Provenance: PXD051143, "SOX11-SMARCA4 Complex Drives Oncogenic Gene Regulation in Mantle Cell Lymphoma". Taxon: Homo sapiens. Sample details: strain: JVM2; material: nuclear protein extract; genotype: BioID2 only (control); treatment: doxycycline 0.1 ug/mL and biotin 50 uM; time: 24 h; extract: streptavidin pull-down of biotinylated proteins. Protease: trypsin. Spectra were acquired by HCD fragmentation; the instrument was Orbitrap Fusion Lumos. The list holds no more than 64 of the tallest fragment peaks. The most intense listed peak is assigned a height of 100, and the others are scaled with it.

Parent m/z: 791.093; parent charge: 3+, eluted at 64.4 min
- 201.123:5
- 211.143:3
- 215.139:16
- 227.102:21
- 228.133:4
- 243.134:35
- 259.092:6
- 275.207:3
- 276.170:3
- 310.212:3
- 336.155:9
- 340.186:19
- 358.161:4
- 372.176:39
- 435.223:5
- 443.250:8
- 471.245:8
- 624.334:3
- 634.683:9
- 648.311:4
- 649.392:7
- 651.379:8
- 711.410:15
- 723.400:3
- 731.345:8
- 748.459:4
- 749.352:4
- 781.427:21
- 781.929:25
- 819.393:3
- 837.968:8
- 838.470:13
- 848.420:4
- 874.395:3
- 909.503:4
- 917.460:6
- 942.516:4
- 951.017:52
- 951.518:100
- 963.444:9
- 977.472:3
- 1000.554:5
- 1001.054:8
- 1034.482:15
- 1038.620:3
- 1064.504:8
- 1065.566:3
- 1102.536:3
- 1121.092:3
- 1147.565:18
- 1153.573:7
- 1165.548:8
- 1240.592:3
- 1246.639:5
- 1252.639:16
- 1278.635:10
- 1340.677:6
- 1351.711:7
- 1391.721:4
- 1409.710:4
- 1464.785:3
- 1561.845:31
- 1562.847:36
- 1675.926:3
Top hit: IEEVPELPLVVEDK(+58.01)VEGYKK, favoured
Measured neutral mass: 2370.257 Da
Ion assignments: 275.207 (y2 +KK), 624.334 (y5 +EGY), 723.400 (y6 +V), 909.503 (y7 +K(+58.01)), 1153.573 (y9 +ED), 1252.639 (y10 +V), 1351.711 (y11 +V), 1464.785 (y12 +L), 1561.845 (y13 +P), 781.427 (y13^2+), 837.968 (y14^2+ +L), 951.017 (y16^2+ +PE), 1000.554 (y17^2+ +V), 243.134 (b2 +IE), 372.176 (b3 +E), 471.245 (b4 +V), 215.139 (a2), 443.250 (a4), 310.212 (int. PLV), 340.186 (int. PEL), 358.161 (int. EEV), 649.392 (int. PELPLV), 781.929 (y13^2+ 13C), 838.470 (y14^2+ 13C), 951.518 (y16^2+ 13C), 1001.054 (y17^2+ 13C), 1562.847 (y13 13C)